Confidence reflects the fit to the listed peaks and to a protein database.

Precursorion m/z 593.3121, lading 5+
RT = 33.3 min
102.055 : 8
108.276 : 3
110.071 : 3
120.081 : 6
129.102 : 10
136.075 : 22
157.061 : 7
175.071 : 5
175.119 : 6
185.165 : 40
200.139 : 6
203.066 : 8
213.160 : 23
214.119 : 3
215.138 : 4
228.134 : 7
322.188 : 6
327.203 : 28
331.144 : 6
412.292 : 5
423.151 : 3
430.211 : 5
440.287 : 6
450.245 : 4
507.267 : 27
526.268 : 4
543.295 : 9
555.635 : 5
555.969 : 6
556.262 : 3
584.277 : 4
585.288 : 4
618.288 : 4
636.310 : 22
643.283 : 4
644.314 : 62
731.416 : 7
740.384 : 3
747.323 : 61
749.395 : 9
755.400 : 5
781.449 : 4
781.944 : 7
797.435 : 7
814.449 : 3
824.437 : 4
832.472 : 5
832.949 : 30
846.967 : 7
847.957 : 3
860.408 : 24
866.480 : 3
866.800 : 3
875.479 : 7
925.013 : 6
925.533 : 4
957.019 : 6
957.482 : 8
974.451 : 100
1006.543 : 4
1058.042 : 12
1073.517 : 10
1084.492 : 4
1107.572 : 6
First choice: SDYGVMLAEKQKLRFQYGVLEGQFR
Conf.: 0.90
Chemical formula: C134H208N36O38S; Calculated mass: 2961.5171 Da; Intensity explained: 21%; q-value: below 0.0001; Protein: Small ribosomal subunit protein uS4 (rpsD, B2UNG3)
Annotation: 175.119 [y1] | 322.188 [y2] | 450.245 [y3] | 507.267 [y4] | 636.310 [y5] | 749.395 [y6] | 814.449 [y20 3+] | 866.480 [y22 3+] | 203.066 [b2] | 423.151 [b4] | 1058.042 [b18 2+] | 1107.572 [b19 2+] | 526.268 [y9-NH3 2+] | 175.071 [a2] | 102.055 [imm. E] | 120.081 [imm. F] | 136.075 [imm. Y]
Probable second peptide in the scan: IVNLCPWEGR, charge 2, m/z 593.81; its peaks: 213.160 [b2] | 327.203 [b3] | 440.287 [b4] | 543.295 [b5] | 644.314 [y5] | 747.323 [y6] | 860.408 [y7] | 974.451 [y8] | 1073.517 [y9]

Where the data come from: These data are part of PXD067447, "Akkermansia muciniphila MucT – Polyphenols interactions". The sample derives from Akkermansia muciniphila ATCC BAA-835. Conditions of this sample: strain: MucT (ATCC BAA-835); material: cells; medium: basal medium; treatment: vehicle control; time: 21 h. Enzyme: trypsin. Setup: Orbitrap Exploris 480, HCD.